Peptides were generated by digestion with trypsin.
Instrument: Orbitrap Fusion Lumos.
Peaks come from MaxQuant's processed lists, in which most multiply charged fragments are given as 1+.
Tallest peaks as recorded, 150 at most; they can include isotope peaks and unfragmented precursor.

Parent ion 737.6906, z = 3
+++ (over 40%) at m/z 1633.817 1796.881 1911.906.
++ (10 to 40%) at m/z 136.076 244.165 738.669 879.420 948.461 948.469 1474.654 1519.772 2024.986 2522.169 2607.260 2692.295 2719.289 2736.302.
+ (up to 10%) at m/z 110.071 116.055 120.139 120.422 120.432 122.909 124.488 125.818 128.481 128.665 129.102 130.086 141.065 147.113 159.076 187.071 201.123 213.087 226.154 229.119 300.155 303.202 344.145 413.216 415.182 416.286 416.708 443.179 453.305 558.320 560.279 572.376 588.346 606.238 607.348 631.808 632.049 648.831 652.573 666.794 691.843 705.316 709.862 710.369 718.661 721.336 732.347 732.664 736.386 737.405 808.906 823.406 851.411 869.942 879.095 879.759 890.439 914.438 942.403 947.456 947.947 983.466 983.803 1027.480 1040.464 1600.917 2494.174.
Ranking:
1. ADIDYNTSEAH(cam)TTYGVIGVK (confidence 60%)
2. ADIDYNTSE(cam)AHTTYGVIGVK (confidence 15%)
3. another sequence or form (confidence 25%)
Neutral mass: 2210.050 Da
Assigned peaks under the best match:
imm H 110.071
y_1-H2O 129.102
y_1-NH3 130.086
imm Y 136.076
y_1 147.113
a_2 159.076
b_2 187.071
int DI-CO 201.123
int DI 229.119
b_3 300.155
y_3 303.202
int DID 344.145
b_4 415.182
y_4 416.286
y_6 572.376
y_13++ 709.862
y_13++ M+1 710.369
y_15-NH3++ 808.906
y_17-H2O++ 947.456
y_17-NH3++ 947.947
y_14 1519.772
y_15 1633.817
y_16 1796.881
y_17 1911.906
y_18 2024.986